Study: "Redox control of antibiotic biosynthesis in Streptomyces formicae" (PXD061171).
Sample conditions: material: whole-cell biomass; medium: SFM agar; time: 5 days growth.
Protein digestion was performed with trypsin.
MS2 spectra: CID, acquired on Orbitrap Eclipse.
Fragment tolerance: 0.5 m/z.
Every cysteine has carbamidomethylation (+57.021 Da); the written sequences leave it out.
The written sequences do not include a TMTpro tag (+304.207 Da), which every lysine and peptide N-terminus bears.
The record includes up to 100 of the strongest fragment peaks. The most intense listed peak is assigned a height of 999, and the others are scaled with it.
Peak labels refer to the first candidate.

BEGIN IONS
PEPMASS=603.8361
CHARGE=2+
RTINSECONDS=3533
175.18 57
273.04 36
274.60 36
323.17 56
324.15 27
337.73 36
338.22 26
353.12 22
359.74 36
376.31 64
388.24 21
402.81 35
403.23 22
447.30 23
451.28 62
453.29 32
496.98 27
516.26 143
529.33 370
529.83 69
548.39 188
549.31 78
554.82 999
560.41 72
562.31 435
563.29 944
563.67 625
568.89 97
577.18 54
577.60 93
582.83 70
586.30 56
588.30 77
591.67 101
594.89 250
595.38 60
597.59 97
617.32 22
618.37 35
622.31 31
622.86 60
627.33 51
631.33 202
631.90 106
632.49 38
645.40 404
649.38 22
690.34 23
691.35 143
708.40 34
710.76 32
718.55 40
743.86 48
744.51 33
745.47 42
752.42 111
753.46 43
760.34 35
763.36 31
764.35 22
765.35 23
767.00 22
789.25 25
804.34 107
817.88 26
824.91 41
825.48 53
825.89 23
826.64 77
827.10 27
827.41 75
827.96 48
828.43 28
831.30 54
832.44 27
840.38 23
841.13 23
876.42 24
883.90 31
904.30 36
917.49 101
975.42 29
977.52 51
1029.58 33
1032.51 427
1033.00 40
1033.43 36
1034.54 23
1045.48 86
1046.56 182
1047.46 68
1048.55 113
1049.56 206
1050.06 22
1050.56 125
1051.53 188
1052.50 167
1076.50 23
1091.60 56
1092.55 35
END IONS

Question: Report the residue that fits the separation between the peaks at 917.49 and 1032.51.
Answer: Between the peaks lies a gap of 115.02, matching aspartate (D), for which the residue mass is 115.03.

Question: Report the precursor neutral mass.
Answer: Using (m/z − 1.00728) × 2, the mass is 1205.658 Da.

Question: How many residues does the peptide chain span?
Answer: 8 residues in total.

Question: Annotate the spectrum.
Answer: b3 562.31, b7 1032.51, y5 645.40, prec-H2O²⁺ 594.89, y4 516.26, b4 691.35, b5 804.34, b6 917.49, b1 376.31, y1 175.18, y7 831.30, y5-H2O 627.33, y2-NH3 273.04, y6 760.34, y7 13C 832.44, b2 447.30, y3 403.23

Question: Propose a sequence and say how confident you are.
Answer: AADELLDR - almost certain, 99%

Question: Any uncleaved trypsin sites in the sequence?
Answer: It has none.